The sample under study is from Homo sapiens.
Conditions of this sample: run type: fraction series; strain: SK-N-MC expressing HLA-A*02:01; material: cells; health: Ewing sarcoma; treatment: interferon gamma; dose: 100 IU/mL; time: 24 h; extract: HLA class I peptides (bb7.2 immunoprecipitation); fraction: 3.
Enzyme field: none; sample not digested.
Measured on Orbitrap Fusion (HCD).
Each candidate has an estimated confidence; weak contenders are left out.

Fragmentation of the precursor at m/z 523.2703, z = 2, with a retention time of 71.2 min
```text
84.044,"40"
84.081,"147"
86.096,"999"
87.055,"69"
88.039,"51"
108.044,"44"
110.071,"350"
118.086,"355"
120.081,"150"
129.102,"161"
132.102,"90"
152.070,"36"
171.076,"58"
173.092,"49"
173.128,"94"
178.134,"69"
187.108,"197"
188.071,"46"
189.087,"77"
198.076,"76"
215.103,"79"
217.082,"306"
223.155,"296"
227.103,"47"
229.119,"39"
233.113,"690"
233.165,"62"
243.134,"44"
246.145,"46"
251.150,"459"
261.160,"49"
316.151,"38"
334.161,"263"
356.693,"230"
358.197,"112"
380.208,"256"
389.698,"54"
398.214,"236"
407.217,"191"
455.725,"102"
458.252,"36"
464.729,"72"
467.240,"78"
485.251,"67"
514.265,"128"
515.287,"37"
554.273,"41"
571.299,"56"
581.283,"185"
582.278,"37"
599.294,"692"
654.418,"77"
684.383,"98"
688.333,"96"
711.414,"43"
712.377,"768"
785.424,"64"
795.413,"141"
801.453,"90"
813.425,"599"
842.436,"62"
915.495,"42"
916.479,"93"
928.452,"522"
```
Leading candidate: HLFSNITDV (prob. 0.99)
Modified residues: none
Elemental formula: C47H72N12O15
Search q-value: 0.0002
Protein: Rho guanine nucleotide exchange factor 26 (ARHGEF26, Q96DR7)
Residues: 482-490
Observed mass: 1044.526 Da
Residues the ladder does not order: H1-L2
Fragment ions: immonium L/I (86.096), b6 (712.377), b5 (599.294), y2 (233.113), b7 (813.425), b8 (928.452), b2 (251.150), y1 (118.086), immonium H (110.071), internal-TD (217.082), a2 (223.155), y3 (334.161), b3-18 (380.208), b3 (398.214), b6^2+ (356.693), b7^2+ (407.217), b5-18 (581.283), immonium F (120.081), b7-18 (795.413), precursor-18^2+ (514.265), b8-18^2+ (455.725), a6 (684.383), y2-18 (215.103), b4-18 (467.240), internal-TD-28 (189.087), b8^2+ (464.729), immonium N (87.055), b4 (485.251), internal-LF-28 (233.165), a5 (571.299), immonium D (88.039), internal-LF (261.160), y3-18 (316.151)